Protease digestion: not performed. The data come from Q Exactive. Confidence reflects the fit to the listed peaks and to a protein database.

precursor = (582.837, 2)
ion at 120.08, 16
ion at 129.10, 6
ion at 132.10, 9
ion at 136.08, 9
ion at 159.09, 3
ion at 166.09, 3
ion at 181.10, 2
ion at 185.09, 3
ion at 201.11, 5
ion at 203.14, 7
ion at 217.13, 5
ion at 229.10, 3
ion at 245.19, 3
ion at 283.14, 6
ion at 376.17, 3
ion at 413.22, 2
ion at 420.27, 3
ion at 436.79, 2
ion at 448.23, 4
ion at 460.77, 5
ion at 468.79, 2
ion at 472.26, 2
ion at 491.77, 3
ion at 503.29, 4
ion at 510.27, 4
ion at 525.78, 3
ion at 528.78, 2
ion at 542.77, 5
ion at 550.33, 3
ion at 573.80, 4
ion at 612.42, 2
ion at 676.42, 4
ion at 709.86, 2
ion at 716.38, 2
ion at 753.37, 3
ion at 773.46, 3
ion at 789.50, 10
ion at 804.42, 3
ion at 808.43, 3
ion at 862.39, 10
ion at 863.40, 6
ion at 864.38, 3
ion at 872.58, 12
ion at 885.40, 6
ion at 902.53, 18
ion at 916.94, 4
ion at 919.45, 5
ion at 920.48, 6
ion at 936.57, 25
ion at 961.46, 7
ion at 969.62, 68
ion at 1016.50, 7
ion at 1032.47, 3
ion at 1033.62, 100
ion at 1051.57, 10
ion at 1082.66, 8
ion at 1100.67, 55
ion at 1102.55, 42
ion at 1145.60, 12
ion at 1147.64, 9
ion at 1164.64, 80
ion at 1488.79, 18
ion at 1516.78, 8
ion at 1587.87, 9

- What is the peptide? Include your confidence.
  * MPFLRKM(ox)LI (99%)

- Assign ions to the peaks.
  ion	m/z
y(8)	1033.62
y(8)-CH4SO	969.62
y(7)	936.57
immonium F	120.08
y(6)	789.50
y(1)	132.10
b(7)	920.48
a(2)	201.11
y(4)-NH3	503.29
y(5)	676.42
b(6)	773.46
b(3)	376.17
y(2)	245.19
b(2)	229.10
y(7)-CH4SO 2+	436.79
y(5)-CH4SO	612.42
y(7) 2+	468.79

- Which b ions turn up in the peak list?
  b2, b3, b6 and b7.

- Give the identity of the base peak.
  m/z: 1033.62 | Ion: y(8) | Description: the last 8 residues (PFLRKMLI), charge 1+

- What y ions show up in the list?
  y1, y2, y5, y6, y7 and y8.